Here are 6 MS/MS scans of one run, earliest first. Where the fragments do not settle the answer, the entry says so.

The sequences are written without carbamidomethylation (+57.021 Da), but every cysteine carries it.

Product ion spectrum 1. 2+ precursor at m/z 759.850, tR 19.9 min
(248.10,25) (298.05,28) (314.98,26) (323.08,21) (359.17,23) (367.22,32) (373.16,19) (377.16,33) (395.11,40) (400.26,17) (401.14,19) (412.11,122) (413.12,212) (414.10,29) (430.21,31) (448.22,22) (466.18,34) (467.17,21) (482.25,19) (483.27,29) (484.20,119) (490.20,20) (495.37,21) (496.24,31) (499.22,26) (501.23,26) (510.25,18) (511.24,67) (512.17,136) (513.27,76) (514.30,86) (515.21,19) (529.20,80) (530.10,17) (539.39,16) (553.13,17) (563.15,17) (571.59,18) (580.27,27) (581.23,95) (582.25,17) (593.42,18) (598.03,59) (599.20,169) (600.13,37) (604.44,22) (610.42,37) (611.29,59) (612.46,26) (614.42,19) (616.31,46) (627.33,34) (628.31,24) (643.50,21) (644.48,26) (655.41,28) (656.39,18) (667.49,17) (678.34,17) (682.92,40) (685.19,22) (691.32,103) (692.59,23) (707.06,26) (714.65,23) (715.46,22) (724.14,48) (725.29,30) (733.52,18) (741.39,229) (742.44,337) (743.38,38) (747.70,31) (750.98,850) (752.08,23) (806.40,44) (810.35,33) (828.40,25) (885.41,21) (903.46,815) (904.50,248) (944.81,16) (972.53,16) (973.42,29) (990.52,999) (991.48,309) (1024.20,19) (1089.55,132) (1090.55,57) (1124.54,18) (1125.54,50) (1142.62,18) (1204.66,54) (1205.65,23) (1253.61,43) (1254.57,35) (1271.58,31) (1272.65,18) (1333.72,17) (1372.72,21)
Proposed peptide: QGEDVSPDSNIETK
Confidence: 0.99
Runners-up: none in contention
Observed mass: 1517.685 Da
Assigned peaks:
990.52	y9
750.98	precursor-H2O++
903.46	y8
991.48	y9 13C
904.50	y8 13C
413.12	b4-NH3
599.20	b6-NH3
512.17	b5-NH3
1089.55	y10
412.11	b4-H2O
691.32	y6
529.20	b5
511.24	b5-H2O
1090.55	y10 13C
1204.66	y11
1125.54	b11-NH3
616.31	b6
806.40	y7
1253.61	b12-H2O
600.13	b6-NH3 13C
377.16	y3
810.35	b8-H2O
430.21	b4
1271.58	b12
414.10	b4-NH3 13C
973.42	y9-NH3
298.05	b3-NH3
501.23	a5
828.40	b8
248.10	y2
359.17	y3-H2O
1205.65	y11 13C
604.44	y5
885.41	y8-H2O
490.20	y4
1124.54	b11-H2O
1272.65	b12 13C
530.10	b5 13C

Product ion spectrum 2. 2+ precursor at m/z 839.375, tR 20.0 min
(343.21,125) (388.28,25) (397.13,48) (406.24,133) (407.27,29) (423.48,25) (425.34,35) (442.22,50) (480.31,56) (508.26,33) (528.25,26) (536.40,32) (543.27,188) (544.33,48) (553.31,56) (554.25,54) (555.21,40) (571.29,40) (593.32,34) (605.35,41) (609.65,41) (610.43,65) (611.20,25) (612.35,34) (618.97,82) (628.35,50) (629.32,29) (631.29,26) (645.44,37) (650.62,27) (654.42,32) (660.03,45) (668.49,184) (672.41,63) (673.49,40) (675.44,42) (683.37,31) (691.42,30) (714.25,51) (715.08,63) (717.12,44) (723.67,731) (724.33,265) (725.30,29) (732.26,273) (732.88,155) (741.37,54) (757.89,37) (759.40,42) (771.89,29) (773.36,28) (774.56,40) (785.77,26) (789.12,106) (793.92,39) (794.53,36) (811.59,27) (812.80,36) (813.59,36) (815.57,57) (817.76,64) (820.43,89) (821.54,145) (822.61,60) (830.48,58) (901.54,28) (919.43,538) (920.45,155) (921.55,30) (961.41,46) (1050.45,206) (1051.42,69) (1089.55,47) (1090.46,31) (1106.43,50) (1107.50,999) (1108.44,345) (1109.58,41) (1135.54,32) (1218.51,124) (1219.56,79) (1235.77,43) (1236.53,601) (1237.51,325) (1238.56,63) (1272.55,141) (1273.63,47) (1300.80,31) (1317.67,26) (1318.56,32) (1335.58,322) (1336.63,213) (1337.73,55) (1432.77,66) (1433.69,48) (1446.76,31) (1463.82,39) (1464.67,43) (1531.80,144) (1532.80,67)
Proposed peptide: TLQVEGMSCQ(+0.98)HCVK
Confidence: 0.99
Runners-up: none in contention
Observed mass: 1676.735 Da
Assigned peaks:
1107.50	y9
1236.53	y10
919.43	y7
1108.44	y9 13C
1237.51	y10 13C
1335.58	y11
732.26	y12++
1336.63	y11 13C
1050.45	y8
543.27	y4
668.49	y11++
920.45	y7 13C
1531.80	b13
1272.55	b11
406.24	y3
343.21	b3
1218.51	y10-H2O
789.12	y13++
618.97	y10++
1051.42	y8 13C
1532.80	b13 13C
610.43	b6-H2O
672.41	y5
553.31	b5-H2O
741.37	b7-H2O
442.22	b4
628.35	b6
544.33	y4 13C
1273.63	b11 13C
1089.55	y9-H2O
759.40	b7
571.29	b5
425.34	b4-NH3
1135.54	b10
654.42	y5-H2O
1318.56	y11-NH3
407.27	y3 13C
388.28	y3-H2O

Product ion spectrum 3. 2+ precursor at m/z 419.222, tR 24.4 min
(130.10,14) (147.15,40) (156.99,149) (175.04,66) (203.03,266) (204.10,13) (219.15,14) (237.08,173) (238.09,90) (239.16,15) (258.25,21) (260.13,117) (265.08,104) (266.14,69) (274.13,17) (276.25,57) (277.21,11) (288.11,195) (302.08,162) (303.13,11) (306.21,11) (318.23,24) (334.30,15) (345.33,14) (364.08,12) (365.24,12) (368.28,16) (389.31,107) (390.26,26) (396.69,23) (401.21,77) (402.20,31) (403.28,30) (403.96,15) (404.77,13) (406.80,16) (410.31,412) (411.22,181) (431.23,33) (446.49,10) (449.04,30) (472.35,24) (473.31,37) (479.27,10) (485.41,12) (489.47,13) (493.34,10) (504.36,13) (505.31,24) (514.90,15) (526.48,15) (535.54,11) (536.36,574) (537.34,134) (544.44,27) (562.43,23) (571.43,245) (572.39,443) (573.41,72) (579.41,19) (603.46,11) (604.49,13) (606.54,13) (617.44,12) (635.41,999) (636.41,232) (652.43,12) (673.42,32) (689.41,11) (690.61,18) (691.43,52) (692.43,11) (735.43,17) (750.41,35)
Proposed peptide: SDVFLEK
Confidence: 0.99
Runners-up: none in contention
Observed mass: 836.429 Da
Assigned peaks:
635.41	y5
536.36	y4
410.31	precursor-H2O++
203.03	b2
636.41	y5 13C
302.08	b3
537.34	y4 13C
389.31	y3
175.04	a2
276.25	y2
691.43	b6
147.15	y1
750.41	y6
431.23	b4-H2O
673.42	b6-H2O
544.44	b5-H2O
390.26	y3 13C
318.23	y5++
562.43	b5
258.25	y2-H2O
692.43	b6 13C

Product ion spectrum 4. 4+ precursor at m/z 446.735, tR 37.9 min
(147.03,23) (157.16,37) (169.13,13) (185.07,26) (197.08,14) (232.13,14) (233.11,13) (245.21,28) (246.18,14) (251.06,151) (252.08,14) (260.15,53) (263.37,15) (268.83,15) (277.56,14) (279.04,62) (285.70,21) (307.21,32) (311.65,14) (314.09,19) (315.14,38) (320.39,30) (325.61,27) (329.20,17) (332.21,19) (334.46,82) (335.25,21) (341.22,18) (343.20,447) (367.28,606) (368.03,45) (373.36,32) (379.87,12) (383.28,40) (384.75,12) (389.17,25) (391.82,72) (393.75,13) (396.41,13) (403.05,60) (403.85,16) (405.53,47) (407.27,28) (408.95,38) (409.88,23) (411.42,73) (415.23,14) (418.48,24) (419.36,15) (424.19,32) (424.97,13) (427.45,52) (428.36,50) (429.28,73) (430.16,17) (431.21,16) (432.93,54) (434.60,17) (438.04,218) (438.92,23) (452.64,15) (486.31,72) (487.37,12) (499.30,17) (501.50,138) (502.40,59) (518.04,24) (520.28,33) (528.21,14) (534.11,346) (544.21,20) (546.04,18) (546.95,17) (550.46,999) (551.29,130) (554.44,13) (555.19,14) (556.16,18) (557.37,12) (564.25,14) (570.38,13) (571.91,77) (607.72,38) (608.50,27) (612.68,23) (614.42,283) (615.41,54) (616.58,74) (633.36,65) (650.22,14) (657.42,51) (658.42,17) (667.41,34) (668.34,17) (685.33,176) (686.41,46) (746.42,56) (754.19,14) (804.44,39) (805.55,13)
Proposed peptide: AIRDNDPVVFLEHMK
Confidence: 0.99
Runners-up: none in contention
Observed mass: 1782.911 Da
Assigned peaks:
550.46	y9++
367.28	y9+++
343.20	b6++
534.11	y13+++
685.33	b6 or b12++
501.50	y8++
804.44	y6
157.16	a2
185.07	b2
147.03	y1
544.21	y4
805.55	y6 13C

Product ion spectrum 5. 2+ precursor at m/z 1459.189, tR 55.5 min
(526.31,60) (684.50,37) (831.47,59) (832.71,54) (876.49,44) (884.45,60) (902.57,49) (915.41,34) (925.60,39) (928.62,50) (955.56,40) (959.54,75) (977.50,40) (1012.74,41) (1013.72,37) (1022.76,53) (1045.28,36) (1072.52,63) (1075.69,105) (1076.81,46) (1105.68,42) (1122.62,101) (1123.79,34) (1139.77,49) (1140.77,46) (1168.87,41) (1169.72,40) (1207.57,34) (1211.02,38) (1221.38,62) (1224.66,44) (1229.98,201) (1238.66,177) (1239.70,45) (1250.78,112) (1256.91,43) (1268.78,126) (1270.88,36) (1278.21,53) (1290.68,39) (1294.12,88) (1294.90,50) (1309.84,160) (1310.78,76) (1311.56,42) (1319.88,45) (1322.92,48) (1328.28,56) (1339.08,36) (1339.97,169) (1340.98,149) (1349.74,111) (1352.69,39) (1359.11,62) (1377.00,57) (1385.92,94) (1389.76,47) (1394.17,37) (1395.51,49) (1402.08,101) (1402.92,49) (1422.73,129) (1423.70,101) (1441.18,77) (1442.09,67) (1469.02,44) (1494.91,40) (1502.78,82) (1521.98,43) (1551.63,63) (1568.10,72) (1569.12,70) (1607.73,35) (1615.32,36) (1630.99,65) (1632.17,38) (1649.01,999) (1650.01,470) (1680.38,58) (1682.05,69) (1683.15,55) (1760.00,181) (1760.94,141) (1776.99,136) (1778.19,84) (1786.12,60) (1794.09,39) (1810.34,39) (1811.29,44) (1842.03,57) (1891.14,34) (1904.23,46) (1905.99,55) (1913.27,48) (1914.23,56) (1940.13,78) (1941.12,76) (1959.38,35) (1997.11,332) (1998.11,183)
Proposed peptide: AGFETLTEAGYQPELAYFECLHELK with an M+1 precursor
Confidence: 0.99
Runners-up: none in contention
Observed mass: 2916.363 Da (M+1 peak)
Assigned peaks:
1649.01	y13
1650.01	y13 13C
1997.11	y16
1998.11	y16 13C
1760.00	y14-NH3
1238.66	y9
1309.84	y10
1760.94	y14-NH3 13C
1776.99	y14
1422.73	y11
1268.78	b12
1250.78	b12-H2O
1075.69	y8
1423.70	y11 13C
1122.62	b11-H2O
1385.92	b24++ or y23-H2O++
1940.13	y15
1310.78	y10 13C
1941.12	y15 13C
959.54	b10-H2O
1630.99	y13-H2O
526.31	y4
831.47	b8-H2O
1842.03	b17
928.62	y7
902.57	b9-H2O
1076.81	y8 13C
1239.70	y9 13C
977.50	b10
1494.91	b14
1632.17	y13-H2O 13C
1123.79	b11-H2O 13C

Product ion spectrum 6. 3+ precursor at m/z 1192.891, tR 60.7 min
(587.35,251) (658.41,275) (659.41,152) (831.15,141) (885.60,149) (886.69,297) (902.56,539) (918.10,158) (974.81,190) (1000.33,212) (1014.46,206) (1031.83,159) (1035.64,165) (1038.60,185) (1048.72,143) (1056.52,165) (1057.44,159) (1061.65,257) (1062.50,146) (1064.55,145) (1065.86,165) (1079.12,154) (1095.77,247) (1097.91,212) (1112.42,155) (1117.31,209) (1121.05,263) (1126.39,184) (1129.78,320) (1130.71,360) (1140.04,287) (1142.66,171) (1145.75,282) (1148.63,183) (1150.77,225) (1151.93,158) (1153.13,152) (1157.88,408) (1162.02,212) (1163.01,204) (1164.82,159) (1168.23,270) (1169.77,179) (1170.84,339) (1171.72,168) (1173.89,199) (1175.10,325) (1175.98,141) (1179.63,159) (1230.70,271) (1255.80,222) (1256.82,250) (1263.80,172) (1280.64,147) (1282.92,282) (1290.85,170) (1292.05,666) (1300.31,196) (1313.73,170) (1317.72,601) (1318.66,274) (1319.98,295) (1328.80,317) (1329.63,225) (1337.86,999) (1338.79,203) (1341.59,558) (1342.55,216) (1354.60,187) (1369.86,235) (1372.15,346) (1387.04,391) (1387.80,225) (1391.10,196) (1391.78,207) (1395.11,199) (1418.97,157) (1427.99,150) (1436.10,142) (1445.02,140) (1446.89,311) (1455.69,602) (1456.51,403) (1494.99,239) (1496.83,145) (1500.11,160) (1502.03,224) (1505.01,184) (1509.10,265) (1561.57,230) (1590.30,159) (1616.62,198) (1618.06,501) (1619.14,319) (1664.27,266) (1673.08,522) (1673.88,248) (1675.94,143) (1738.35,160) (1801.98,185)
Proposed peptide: MSDLLQDVN(+0.98)QQLDQTAN(+0.98)TLESTDQDIANQIRG
Confidence: 0.35
Runners-up: MSDLLQDVNQ(+0.98)QLDQTAN(+0.98)TLESTDQDIANQIRG 0.10; MSDLLQDVNQQ(+0.98)LDQTAN(+0.98)TLESTDQDIANQIRG 0.10; MSDLLQDVN(+0.98)QQLDQ(+0.98)TANTLESTDQDIANQIRG 0.10; anything else 0.35
Observed mass: 3575.651 Da
Assigned peaks (first sequence):
1317.72	y12
902.56	b8
1387.04	b12
1130.71	b20++
1129.78	y10
1446.89	y13
886.69	y8
1145.75	b10
658.41	y6
1318.66	y12 13C
1230.70	y11
587.35	y5
1369.86	b12-NH3
1502.03	b13
1255.80	b11-H2O
974.81	y18++
1038.60	y19++
1801.98	b16
659.41	y6 13C
885.60	b8-NH3

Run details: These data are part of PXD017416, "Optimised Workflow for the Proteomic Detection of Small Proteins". Organism of origin: Bacillus subtilis subsp. subtilis str. 168. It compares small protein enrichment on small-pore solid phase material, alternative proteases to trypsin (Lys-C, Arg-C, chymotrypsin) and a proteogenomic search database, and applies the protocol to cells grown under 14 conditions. Sample details: strain: 168 trp+; material: cells (intracellular proteins); extract: Lys-C digest; method: LTQ Orbitrap Elite, CID. enzyme=trypsin. Ions fragmented via CID. MS2 resolution: low (0.5 m/z tolerance).